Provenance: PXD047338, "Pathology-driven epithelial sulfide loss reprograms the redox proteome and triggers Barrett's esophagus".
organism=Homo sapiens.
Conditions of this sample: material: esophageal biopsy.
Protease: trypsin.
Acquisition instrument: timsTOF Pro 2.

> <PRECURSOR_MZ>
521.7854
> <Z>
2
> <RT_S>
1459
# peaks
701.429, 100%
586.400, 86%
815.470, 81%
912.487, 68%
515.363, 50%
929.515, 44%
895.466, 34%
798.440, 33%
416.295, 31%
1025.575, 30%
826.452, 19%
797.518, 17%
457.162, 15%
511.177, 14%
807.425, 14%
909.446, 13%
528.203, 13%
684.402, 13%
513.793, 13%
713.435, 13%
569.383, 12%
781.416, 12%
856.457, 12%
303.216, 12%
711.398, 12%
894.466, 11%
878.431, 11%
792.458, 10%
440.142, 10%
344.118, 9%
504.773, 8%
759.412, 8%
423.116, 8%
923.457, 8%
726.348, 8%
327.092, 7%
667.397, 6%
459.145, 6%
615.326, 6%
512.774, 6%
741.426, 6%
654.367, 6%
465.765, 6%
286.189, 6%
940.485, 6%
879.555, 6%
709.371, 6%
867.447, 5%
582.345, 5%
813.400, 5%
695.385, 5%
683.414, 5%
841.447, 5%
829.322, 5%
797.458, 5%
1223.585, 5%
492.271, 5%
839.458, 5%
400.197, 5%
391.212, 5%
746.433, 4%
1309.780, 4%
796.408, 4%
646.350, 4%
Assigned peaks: y2 303.216, y3 416.295, y4 515.363, y5 586.400, y6 701.429, y7 815.470, y8 929.515, b4 457.162, b5 528.203, y2-NH3 286.189, y5-NH3 569.383, y6-H2O 683.414, y6-NH3 684.402, y7-H2O 797.458, y7-NH3 798.440, y8-NH3 912.487, b4-NH3 440.142, b5-NH3 511.177, precursor-H2O²⁺ 512.774, internal-NND 344.118
Leading candidate: [Acetyl]-ANNDAVLKR
Match probability: 0.99
Next best: none close
Mods: acetylation on the N-terminus | Monoisotopic mass: 1041.5567 Da | Share of listed intensity explained: 61% | Backbone bonds with an ion: 7 of 8 | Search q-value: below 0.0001 | Protein match: Aminoacyl tRNA synthase complex-interacting multifunctional protein 1 (AIMP1, Q12904) | Organism: Homo sapiens | Observed mass: 1041.556 Da